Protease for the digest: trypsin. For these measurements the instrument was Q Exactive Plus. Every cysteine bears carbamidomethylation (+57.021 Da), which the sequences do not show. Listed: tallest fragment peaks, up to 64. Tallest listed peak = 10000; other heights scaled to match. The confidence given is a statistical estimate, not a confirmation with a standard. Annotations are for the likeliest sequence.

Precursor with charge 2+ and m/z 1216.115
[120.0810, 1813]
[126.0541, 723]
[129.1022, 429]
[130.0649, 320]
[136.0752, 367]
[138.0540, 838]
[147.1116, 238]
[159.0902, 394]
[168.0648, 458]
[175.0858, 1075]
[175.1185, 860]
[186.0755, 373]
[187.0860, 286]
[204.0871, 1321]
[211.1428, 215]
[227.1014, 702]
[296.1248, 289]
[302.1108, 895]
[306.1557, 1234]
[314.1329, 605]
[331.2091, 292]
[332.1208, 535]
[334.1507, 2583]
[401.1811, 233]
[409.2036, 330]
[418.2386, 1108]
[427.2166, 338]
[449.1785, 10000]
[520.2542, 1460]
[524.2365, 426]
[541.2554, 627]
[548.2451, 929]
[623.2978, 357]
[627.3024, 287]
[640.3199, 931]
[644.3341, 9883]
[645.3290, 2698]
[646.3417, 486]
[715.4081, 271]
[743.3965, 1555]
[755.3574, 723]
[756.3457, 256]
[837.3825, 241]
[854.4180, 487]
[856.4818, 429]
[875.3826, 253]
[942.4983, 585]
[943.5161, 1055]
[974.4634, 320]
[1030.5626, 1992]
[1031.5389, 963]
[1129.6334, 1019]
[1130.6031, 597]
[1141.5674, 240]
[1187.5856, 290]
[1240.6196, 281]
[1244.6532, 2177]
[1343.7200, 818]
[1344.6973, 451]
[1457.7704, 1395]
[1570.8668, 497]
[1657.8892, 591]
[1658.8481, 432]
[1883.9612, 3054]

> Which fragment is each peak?
175.1185 y1 | 331.2091 y3 | 418.2386 y4 | 644.3341 y6 | 743.3965 y7 | 856.4818 y8 | 943.5161 y9 | 1030.5626 y10 | 1129.6334 y11 | 1244.6532 y12 | 1343.7200 y13 | 1457.7704 y14 | 1570.8668 y15 | 1657.8892 y16 | 1883.9612 y18 | 942.4983 y18++ | 334.1507 b2 | 449.1785 b3 | 548.2451 b4 | 974.4634 b8 | 1187.5856 b10 | 627.3024 b5-H2O | 756.3457 b6-H2O | 306.1557 a2 | 520.2542 a4 | 227.1014 int PE | 296.1248 int PES-H2O | 314.1329 int PES | 401.1811 int WDV | 427.2166 int PESL | 120.0810 F immonium | 159.0902 W immonium

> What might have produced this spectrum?
#1 FWDVPESLNVDVSSLVPESGVR, secure

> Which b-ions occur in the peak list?
b2, b3, b4, b8 and b10.